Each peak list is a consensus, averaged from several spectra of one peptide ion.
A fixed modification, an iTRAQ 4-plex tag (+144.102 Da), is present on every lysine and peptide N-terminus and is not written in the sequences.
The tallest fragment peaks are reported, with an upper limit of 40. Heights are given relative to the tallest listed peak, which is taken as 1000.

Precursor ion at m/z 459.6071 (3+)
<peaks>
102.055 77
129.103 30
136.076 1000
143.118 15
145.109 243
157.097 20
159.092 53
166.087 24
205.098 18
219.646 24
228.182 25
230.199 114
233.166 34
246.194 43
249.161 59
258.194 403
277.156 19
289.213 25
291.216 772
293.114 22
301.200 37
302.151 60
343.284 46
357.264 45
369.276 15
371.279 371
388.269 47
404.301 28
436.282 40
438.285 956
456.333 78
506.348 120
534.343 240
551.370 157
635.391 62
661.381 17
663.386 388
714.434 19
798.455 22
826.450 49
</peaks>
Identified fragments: 291.216 -> y1 +K | 438.285 -> y2 +F | 219.646 -> y2 2+ | 551.370 -> y3 +L | 714.434 -> y4 +Y | 258.194 -> b1 +L | 371.279 -> b2 +I | 534.343 -> b3 +Y | 663.386 -> b4 +E | 826.450 -> b5 +Y | 230.199 -> a1 | 343.284 -> a2 | 506.348 -> a3 | 635.391 -> a4 | 798.455 -> a5 | 249.161 -> int(IY-CO) | 277.156 -> int(IY) | 293.114 -> int(YE) | 102.055 -> imm. E | 136.076 -> imm. Y | 145.109 -> whole tag
Assignment: LIYEYLFK
Certainty: 99%
Close rivals: none
Share of listed intensity explained: 89% | Residues the ladder does not order: none

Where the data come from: This one is from Plasmodium falciparum. Fragmentation | HCD.